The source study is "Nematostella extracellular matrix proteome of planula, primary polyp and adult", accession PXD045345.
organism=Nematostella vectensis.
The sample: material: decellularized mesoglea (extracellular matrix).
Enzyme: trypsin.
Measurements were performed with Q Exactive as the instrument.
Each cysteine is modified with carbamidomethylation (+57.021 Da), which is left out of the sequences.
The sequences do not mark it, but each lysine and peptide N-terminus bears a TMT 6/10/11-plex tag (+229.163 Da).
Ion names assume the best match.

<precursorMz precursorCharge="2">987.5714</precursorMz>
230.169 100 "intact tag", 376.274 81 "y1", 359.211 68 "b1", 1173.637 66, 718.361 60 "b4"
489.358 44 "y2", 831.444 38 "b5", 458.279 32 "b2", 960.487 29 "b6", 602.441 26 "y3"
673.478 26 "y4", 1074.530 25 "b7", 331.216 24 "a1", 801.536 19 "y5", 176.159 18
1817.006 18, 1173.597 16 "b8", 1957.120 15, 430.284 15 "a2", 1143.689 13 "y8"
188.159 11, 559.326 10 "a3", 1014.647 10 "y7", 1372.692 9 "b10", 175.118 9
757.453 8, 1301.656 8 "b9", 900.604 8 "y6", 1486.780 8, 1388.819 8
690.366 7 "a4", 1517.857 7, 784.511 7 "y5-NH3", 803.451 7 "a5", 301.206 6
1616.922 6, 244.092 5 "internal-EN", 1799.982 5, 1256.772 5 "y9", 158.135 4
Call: EVEMIENVQALLK (99%)
Modifications: only the fixed ones; Calculated mass: 1973.1273 Da; Precursor error: +0.5 ppm; Share of listed intensity explained: 79%; Protein: Tektin (NEMVEDRAFT_v1g229523, A7S6M2); Location: 119-131; Neutral mass: 1973.128 Da; Stretches of unproven order: E3-M4